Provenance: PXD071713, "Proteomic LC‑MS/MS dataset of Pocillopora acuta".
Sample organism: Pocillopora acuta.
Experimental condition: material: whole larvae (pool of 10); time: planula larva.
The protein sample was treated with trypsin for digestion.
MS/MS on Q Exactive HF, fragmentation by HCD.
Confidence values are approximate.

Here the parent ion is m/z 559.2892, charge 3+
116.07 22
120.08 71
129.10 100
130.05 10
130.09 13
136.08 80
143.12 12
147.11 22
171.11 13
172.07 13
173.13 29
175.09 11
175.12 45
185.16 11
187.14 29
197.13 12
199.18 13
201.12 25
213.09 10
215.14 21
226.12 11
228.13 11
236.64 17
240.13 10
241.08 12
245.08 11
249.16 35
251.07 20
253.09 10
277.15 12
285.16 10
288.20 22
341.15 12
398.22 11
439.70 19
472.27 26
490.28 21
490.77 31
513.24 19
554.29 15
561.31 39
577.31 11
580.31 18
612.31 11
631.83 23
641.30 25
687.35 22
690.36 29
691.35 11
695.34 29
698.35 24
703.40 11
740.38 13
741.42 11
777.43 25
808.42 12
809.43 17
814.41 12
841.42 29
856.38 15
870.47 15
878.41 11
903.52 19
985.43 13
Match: NGIEPDQIEELYKK
Confidence in the match: highly likely, 90%
Other possibilities: none found
Mods: none
Formula: C74H118N18O26
Share of listed intensity explained: 22%
Bond coverage: 5 of 13
Observed mass: 1674.846 Da
Residues the ladder does not order: N1-G2, P5-I8, E9-K13
Interpreted peaks:
116.07 22 n/a
120.08 71 n/a
129.10 100 y1-H2O
130.05 10 n/a
130.09 13 y1-NH3
136.08 80 imm(Y)
143.12 12 n/a
147.11 22 y1
171.11 13 n/a
172.07 13 b2
173.13 29 n/a
175.09 11 n/a
175.12 45 n/a
185.16 11 n/a
187.14 29 n/a
197.13 12 n/a
199.18 13 n/a
201.12 25 n/a
213.09 10 n/a
215.14 21 n/a
226.12 11 n/a
228.13 11 n/a
236.64 17 n/a
240.13 10 n/a
241.08 12 n/a
245.08 11 n/a
249.16 35 n/a
251.07 20 n/a
253.09 10 n/a
277.15 12 n/a
285.16 10 b3
288.20 22 n/a
341.15 12 n/a
398.22 11 n/a
439.70 19 n/a
472.27 26 n/a
490.28 21 n/a
490.77 31 n/a
513.24 19 n/a
554.29 15 n/a
561.31 39 n/a
577.31 11 n/a
580.31 18 n/a
612.31 11 n/a
631.83 23 y10 2+
641.30 25 n/a
687.35 22 y11-H2O 2+
690.36 29 n/a
691.35 11 n/a
695.34 29 n/a
698.35 24 n/a
703.40 11 n/a
740.38 13 n/a
741.42 11 n/a
777.43 25 n/a
808.42 12 n/a
809.43 17 y6
814.41 12 n/a
841.42 29 n/a
856.38 15 n/a
870.47 15 n/a
878.41 11 n/a
903.52 19 n/a
985.43 13 n/a